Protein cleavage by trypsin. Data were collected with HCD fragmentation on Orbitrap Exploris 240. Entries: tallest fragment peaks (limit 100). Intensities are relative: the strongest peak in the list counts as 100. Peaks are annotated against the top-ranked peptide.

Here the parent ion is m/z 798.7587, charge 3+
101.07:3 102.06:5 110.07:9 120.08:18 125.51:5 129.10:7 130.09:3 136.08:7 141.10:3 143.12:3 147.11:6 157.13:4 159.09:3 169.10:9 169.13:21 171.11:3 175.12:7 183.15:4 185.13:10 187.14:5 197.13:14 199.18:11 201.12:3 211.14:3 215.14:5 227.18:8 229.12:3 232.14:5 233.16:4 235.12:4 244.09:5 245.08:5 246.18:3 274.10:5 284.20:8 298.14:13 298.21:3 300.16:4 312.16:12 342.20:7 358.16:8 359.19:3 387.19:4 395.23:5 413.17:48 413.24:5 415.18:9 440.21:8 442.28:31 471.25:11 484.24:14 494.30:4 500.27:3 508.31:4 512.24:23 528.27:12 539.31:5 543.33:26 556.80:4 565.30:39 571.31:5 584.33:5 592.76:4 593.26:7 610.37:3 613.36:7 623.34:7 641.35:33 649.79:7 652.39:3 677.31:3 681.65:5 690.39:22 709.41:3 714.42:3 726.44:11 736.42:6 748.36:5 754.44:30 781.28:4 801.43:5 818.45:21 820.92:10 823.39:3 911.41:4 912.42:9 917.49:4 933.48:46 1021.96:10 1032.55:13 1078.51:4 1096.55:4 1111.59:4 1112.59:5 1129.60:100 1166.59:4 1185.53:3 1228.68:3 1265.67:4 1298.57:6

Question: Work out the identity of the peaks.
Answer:
| m/z | ion |
|---|---|
| 175.12 | y1 +R |
| 232.14 | y2 +G |
| 442.28 | y4 +PL |
| 543.33 | y5 +T |
| 690.39 | y6 +F |
| 818.45 | y7 +Q |
| 933.48 | y8 +D |
| 1032.55 | y9 +V |
| 1129.60 | y10 +P |
| 565.30 | y10^2+ |
| 1228.68 | y11 +V |
| 820.92 | y15^2+ |
| 227.18 | b2 +LL |
| 342.20 | b3 +D |
| 471.25 | b4 +E |
| 584.33 | b5 +L |
| 641.35 | b6 +G |
| 754.44 | b7 +I |
| 1166.59 | b11 |
| 1265.67 | b12 +V |
| 801.43 | y7-17 |
| 1111.59 | y10-18 |
| 556.80 | y10-17^2+ |
| 623.34 | b6-18 |
| 736.42 | b7-18 |
| 199.18 | a2 |
| 613.36 | a6 |
| 726.44 | a7 |
| 141.10 | internal PA-28 |
| 143.12 | internal LG-28 |
| 169.10 | internal PA |
| 169.13 | internal VP-28 |
| 171.11 | internal LG |
| 183.15 | internal IP-28 |
| 197.13 | internal VP |
| 201.12 | internal LD-28 |
| 211.14 | internal IP |
| 229.12 | internal LD |
| 244.09 | internal DQ |
| 245.08 | internal DE |
| 284.20 | internal LGI |
| 298.14 | internal PAE |
| 300.16 | internal ELG |
| 312.16 | internal DVP |
| 358.16 | internal LDE |
| 413.17 | internal PAED |
| 413.24 | internal ELGI |
| 415.18 | internal DELG |
| 440.21 | internal PVDQ |
| 512.24 | internal PAEDV |
| 101.07 | immonium Q |
| 102.06 | immonium E |
| 120.08 | immonium F |

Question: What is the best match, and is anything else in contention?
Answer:
1. LLDELGIPAEDVPVDQFTPLGR [near certain, 99%]

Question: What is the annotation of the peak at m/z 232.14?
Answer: What appears at m/z 232.14 is y2, namely the last 2 residues (GR), charge 1+.

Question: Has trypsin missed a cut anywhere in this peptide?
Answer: There are none.

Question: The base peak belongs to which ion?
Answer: The identity of the m/z 1129.60 peak is y10: the last 10 residues (PVDQFTPLGR), charge 1+.

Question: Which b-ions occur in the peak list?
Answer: b2, b3, b4, b5, b6, b7, b11 and b12.